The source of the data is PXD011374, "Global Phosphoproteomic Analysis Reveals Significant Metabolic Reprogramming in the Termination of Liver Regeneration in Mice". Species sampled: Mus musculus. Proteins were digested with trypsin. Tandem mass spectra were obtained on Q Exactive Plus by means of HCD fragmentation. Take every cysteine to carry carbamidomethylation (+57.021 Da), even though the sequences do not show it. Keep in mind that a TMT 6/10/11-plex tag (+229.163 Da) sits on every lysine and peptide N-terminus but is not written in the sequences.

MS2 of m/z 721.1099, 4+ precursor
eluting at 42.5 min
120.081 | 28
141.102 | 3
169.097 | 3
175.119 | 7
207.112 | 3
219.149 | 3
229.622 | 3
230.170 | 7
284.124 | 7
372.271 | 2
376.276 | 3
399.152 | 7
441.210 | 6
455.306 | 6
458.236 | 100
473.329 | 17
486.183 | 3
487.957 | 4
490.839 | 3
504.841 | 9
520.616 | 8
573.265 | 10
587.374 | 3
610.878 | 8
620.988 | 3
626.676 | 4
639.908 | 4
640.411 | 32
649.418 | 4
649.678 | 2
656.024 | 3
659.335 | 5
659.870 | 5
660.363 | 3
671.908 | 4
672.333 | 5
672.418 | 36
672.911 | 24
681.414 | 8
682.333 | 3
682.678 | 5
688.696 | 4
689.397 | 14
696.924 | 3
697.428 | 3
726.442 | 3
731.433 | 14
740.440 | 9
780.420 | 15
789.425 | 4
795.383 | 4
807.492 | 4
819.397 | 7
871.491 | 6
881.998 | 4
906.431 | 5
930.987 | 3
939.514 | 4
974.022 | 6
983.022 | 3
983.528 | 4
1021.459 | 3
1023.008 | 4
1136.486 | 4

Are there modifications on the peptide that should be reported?
The answer is yes: phosphorylation on S4.

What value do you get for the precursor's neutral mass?
2880.410 Da. Working: subtract the proton mass 1.00728 from the m/z, then multiply by 4.

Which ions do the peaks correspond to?
175.119 (y(1)), 458.236 (y(4)), 229.622 (y(4)++), 573.265 (y(5)), 672.333 (y(6)), 819.397 (y(7)), 906.431 (y(8)), 1021.459 (y(9)), 1136.486 (y(10)), 372.271 (b(2)++), 659.870 (b(7)++), 789.425 (b(10)++), 930.987 (b(13)++), 620.988 (b(13)+++), 659.335 (b(14)+++), 441.210 (y(4)-NH3), 455.306 (b(4)-H3PO4++), 504.841 (b(5)-H3PO4++), 610.878 (b(7)-H3PO4++), 696.924 (b(9)-H3PO4++), 740.440 (b(10)-H3PO4++), 780.420 (b(10)-H2O++), 881.998 (b(13)-H3PO4++), 939.514 (b(14)-H3PO4++), 983.022 (b(15)-H3PO4++), 1023.008 (b(15)-H2O++), 141.102 (int PA-CO), 169.097 (int PA), 284.124 (int PAD), 399.152 (int PADD), 486.183 (int PADDS), 120.081 (imm(F)), 230.170 (cleaved tag), 697.428 (b(9)-H3PO4++ M+1), 983.528 (b(15)-H3PO4++ M+1)

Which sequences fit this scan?
RKPS(ph)VPDTASPADDSFVDPGER (0.99)

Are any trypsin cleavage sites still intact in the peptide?
1; cleavage was missed after R1.

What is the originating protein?
SH2/SH3 adapter protein Nck1 (Nck1, Q99M51), residues 82 to 103.

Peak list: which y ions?
y1, y4, y5, y6, y7, y8, y9 and y10.